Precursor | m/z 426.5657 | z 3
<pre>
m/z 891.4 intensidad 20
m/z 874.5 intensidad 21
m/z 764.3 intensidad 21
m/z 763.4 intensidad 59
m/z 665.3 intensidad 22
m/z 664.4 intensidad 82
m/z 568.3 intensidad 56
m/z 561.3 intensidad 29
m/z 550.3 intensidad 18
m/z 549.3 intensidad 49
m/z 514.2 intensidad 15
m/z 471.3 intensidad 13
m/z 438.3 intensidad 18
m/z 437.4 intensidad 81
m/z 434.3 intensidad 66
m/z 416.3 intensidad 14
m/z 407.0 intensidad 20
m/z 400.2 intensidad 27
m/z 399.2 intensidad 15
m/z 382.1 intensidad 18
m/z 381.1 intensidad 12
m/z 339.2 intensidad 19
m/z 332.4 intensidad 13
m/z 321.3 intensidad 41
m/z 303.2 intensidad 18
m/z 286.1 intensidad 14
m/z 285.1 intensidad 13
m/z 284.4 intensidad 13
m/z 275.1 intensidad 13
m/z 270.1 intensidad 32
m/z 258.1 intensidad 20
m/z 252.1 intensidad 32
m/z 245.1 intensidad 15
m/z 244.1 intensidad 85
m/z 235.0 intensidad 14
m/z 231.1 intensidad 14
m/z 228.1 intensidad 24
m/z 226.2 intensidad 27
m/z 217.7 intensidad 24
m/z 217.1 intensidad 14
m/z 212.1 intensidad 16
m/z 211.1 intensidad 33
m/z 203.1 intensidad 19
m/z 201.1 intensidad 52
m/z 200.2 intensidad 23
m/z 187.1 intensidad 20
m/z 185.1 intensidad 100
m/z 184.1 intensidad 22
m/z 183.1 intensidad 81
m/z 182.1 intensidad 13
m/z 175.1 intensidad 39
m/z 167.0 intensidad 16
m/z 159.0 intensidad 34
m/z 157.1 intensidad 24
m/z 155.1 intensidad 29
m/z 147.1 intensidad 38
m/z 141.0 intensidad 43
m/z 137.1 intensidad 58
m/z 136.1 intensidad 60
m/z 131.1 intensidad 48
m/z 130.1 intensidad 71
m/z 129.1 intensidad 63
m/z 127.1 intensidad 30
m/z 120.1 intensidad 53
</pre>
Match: GTEVQVDDIK[Label:13C(6)15N(2)]R[Label:13C(6)15N(4)]
P(correct): 99%
PTMs: a heavy SILAC label on K10 and a heavy SILAC label on R11
Chemical formula: C40[13C]12H90N10[15N]6O20
Calculated monoisotopic mass: 1276.6742 Da
Error: +0.8 ppm
Cleavages seen: 8 of 10
Observed mass: 1276.675 Da
Order not fixed by the main ion series: G1-T2, E3-V4
Fragment assignments: {"y1": 185.1, "y2": 321.3, "y3": 434.3, "y3++": 217.7, "y4": 549.3, "y5": 664.4, "y6": 763.4, "y6++": 382.1, "y7": 891.4, "b2": 159.0, "b5++": 258.1, "y2-H2O": 303.2, "y3-H2O": 416.3, "y7-NH3": 874.5, "b2-H2O": 141.0, "b3-H2O": 270.1, "y4 isotope": 550.3, "y5 isotope": 665.3, "y6 isotope": 764.3}

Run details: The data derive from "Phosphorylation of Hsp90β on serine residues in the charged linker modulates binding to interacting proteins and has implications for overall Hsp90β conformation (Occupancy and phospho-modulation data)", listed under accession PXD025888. Source organism: Homo sapiens. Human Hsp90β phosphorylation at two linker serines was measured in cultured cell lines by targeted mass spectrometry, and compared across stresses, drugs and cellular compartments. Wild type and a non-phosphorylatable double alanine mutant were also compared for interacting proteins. These spectra were measured on Orbitrap Fusion. MS2 resolution: low (0.5 m/z tolerance).